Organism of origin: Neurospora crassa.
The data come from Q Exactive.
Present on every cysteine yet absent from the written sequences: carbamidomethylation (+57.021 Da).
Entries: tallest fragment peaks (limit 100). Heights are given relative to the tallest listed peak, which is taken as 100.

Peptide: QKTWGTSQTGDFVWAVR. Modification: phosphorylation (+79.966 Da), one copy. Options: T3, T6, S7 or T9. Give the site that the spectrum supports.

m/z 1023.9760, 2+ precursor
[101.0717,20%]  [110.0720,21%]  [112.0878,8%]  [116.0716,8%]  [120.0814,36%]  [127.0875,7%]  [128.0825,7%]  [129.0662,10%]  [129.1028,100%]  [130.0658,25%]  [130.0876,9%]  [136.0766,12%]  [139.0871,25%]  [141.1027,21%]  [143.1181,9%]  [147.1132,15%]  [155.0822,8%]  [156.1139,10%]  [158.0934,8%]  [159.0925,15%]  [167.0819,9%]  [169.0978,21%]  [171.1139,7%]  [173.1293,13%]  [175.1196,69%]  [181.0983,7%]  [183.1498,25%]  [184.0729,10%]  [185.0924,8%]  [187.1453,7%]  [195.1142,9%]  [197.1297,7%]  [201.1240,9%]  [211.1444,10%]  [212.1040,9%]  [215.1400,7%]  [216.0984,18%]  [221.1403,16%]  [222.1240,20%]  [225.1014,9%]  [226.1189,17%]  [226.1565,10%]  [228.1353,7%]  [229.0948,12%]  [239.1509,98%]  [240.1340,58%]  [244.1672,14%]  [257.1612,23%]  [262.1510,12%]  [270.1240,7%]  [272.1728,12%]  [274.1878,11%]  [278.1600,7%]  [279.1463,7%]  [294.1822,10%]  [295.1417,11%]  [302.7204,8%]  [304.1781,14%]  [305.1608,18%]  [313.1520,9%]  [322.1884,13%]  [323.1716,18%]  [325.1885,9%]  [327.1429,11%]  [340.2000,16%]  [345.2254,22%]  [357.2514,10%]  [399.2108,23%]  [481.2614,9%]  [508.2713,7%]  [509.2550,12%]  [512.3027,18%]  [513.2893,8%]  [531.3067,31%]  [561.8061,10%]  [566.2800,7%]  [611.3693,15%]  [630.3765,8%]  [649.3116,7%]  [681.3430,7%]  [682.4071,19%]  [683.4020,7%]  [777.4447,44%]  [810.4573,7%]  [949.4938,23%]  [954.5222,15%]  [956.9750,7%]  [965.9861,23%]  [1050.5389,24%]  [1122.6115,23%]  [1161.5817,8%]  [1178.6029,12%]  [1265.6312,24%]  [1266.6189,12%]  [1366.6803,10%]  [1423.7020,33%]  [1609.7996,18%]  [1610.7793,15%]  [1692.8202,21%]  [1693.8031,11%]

Evidence: y12 at 1366.6803 and y13 at 1423.7020. Fits T3. Does not fit T6. Looking at y11 at 1265.6312, y12 at 1366.6803 and y13 at 1423.7020, the match is with T3, not with S7. Checked against y9 at 1050.5389, y11 at 1265.6312 and y13 at 1423.7020: T3 fits, no fit for T9. So it is T3: QKT(ph)WGTSQTGDFVWAVR.

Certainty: near certain
Explained peaks: 101.0717 [a1], 112.0878 [imm. R-NH3], 120.0814 [imm. F], 158.0934 [y1-NH3], 159.0925 [imm. W], 175.1196 [y1], 239.1509 [b2-H2O], 240.1340 [b2-NH3], 257.1612 [b2], 274.1878 [y2], 340.2000 [b3-H3PO4], 345.2254 [y3], 513.2893 [y4-H2O], 531.3067 [y4], 630.3765 [y5], 777.4447 [y6], 949.4938 [y8], 1050.5389 [y9], 1161.5817 [y10-NH3], 1178.6029 [y10], 1265.6312 [y11], 1266.6189 [y11 M+1], 1366.6803 [y12], 1423.7020 [y13], 1692.8202 [y15-H3PO4], 1693.8031 [y15-H3PO4 M+1]